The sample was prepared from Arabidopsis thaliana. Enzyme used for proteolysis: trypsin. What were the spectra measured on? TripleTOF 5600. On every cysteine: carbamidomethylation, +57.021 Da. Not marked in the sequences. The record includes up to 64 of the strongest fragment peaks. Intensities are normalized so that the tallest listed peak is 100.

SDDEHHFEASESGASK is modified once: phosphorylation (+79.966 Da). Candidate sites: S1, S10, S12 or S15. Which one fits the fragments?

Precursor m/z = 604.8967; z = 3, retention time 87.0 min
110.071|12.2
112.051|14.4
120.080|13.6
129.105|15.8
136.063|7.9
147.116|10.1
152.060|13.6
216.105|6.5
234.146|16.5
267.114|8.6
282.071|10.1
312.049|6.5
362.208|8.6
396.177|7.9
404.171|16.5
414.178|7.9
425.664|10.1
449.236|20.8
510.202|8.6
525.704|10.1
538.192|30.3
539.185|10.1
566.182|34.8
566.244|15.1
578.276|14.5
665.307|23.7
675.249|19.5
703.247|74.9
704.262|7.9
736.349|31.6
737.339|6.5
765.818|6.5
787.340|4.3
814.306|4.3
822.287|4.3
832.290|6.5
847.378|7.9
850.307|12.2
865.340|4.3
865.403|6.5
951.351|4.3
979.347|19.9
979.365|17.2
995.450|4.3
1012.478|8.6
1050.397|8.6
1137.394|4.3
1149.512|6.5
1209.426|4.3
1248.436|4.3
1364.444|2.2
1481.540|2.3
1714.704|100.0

site: S1 | peptide: S[Phospho]DDEHHFEASESGASK. S1 fits y7 at 665.307, y8 at 736.349 and y10 at 1012.478; the alternative, S10, fails to. Ion(s) y5 at 449.236, y7 at 665.307 and y8 at 736.349: match for S1, no match for S12. Placement on S1 fits y5 at 449.236, y7 at 665.307 and y8 at 736.349; placement on S15 does not.

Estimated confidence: 0.99
Annotation: 234.15 y2; 362.21 y4; 449.24 y5; 578.28 y6; 665.31 y7; 736.35 y8; 865.40 y9; 1012.48 y10; 1149.51 y11; 765.82 y14++; 1364.44 b11; 847.38 y9-H2O; 995.45 y10-NH3; 566.18 b5-H3PO4; 703.25 b6-H3PO4; 850.31 b7-H3PO4; 425.66 b7-H3PO4++; 979.35 b8-H3PO4; 1050.40 b9-H3PO4; 525.70 b9-H3PO4++; 1481.54 b14-H3PO4; 404.17 internal EHH; 414.18 internal HFE; 110.07 immonium H; 120.08 immonium F